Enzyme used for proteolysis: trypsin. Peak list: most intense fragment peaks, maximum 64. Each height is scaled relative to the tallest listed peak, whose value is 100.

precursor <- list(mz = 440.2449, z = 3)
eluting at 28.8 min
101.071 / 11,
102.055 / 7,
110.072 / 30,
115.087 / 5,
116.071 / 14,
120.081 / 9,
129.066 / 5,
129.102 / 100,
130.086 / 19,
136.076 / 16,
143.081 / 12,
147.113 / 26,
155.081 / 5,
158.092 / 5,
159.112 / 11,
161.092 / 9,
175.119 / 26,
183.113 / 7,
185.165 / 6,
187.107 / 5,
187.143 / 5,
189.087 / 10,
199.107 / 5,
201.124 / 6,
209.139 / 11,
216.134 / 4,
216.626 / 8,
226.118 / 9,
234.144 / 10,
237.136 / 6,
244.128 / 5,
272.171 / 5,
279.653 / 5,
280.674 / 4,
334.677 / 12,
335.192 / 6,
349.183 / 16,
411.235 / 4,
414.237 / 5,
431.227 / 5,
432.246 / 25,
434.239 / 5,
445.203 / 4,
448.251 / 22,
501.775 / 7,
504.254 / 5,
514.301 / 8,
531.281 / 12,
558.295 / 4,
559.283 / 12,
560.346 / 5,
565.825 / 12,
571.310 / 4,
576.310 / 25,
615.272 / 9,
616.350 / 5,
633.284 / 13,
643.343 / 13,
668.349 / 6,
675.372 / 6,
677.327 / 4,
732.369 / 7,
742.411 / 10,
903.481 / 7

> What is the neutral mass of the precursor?
1317.713 Da, from (m/z − 1.00728) × 3.

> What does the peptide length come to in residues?
12 residues in total.

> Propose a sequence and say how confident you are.
STKVDLDKPTSK
Assignment confidence: confident, 99%
Could also be: n/a

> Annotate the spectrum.
129.102 -> y1-H2O, 130.086 -> y1-NH3, 147.113 -> y1, 161.092 -> a2, 189.087 -> b2, 216.134 -> y2-H2O, 216.626 -> y4 2+, 234.144 -> y2, 280.674 -> y5 2+, 335.192 -> y3, 411.235 -> y11 3+, 414.237 -> y4-H2O, 432.246 -> y4, 434.239 -> prec-H2O 3+, 501.775 -> y9 2+, 531.281 -> b5, 560.346 -> y5, 565.825 -> y10 2+, 616.350 -> y11 2+, 675.372 -> y6, 903.481 -> y8
Probable second peptide in the scan: SGKGDSTLQVSSR (3+, m/z 441.23): 175.119 -> y1, 349.183 -> y3, 445.203 -> b5, 448.251 -> y4, 576.310 -> y5, 633.284 -> b7